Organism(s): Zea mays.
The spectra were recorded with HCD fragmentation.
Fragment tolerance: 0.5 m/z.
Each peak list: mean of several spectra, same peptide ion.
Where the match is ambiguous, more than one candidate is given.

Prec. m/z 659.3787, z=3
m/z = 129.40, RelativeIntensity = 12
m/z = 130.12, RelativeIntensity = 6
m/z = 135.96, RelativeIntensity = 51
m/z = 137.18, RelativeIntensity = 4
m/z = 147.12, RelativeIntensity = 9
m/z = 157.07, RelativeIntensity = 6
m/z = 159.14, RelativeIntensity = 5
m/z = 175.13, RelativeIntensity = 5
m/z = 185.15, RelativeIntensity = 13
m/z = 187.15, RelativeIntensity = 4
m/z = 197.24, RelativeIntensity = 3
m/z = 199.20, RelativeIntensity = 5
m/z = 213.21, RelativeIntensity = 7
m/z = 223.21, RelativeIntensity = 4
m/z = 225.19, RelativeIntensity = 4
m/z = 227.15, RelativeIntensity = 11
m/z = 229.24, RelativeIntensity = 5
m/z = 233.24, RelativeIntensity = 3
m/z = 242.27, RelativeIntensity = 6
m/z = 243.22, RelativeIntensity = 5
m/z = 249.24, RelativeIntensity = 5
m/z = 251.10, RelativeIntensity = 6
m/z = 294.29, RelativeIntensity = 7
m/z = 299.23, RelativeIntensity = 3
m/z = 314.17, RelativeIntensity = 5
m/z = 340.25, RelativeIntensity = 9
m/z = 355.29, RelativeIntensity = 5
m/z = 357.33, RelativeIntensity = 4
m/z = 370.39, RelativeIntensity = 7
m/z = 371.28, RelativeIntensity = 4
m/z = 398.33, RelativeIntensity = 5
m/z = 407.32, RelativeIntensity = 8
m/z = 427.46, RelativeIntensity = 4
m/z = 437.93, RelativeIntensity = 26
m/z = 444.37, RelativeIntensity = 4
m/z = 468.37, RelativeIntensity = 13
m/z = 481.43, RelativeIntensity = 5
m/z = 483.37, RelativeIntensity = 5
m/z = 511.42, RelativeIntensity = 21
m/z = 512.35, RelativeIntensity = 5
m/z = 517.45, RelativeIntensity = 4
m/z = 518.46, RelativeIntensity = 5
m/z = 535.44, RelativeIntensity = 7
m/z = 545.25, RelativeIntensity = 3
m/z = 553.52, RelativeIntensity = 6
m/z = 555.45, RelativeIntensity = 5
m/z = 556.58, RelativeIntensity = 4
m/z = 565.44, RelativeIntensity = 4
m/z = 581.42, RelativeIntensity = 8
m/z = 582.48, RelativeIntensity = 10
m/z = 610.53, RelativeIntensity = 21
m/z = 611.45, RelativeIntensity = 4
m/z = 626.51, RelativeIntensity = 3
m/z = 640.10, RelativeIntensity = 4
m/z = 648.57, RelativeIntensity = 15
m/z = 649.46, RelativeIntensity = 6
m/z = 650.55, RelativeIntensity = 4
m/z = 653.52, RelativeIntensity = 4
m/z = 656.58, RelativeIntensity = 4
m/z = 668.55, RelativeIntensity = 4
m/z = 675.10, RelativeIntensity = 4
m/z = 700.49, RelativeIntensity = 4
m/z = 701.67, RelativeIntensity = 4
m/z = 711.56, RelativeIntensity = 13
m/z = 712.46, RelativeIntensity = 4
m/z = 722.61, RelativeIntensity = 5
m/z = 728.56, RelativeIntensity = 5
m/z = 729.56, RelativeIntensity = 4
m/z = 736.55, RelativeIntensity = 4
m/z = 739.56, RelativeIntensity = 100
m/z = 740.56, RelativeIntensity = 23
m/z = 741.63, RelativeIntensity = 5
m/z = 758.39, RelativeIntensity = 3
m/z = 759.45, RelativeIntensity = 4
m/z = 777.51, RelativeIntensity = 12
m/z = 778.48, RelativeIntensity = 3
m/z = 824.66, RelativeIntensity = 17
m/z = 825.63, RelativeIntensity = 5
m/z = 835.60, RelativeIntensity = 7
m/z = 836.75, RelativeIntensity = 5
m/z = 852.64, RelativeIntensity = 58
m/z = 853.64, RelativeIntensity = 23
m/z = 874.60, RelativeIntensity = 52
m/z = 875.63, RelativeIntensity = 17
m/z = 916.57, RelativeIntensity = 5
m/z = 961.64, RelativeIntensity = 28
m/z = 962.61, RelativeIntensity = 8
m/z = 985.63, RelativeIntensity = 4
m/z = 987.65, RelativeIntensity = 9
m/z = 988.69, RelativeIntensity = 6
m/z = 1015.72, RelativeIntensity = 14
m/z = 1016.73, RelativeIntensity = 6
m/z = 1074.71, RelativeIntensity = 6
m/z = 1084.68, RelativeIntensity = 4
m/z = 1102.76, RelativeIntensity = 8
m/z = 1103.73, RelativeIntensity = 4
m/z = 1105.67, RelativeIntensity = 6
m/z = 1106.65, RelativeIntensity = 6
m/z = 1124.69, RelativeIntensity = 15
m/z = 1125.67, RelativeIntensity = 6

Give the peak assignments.
739.56 b6+, 852.64 b7+, 874.60 y7+, 135.96 Imm-Y, 961.64 y8+, 437.93 y7++, 740.56 b6+ M+1, 853.64 b7+ M+1, 610.53 b5+, 511.42 b4+, 875.63 y7+ M+1, 824.66 a7+, 1124.69 y9+, 648.57 y5+, 1015.72 b8+, 711.56 a6+, 777.51 y6+, 582.48 a5+, 147.12 y1+, 962.61 y8+ M+1, 407.32 y3+, 1102.76 b9+, 535.44 y4+, 294.29 y2+, 835.60 b7-NH3+, 1016.73 b8+ M+1, 649.46 y5+ M+1, 1125.67 y9+ M+1, 398.33 b3+, 481.43 y8++, 836.75 b7-NH3+ M+1, 512.35 b4+ M+1, 611.45 b5+ M+1, 517.45 y4-H2O+, 1084.68 b9-H2O+, 1103.73 b9+ M+1, 778.48 y6+ M+1

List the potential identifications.
1. RQLLVELYSPELQLFK, probability 0.99

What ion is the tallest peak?
What appears at m/z 739.56 is b6+, namely the first 6 residues (RQLLVE), charge 1+.

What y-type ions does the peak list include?
y1, y2, y3, y4, y5, y6, y7, y8 and y9.

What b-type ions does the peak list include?
b3, b4, b5, b6, b7, b8 and b9.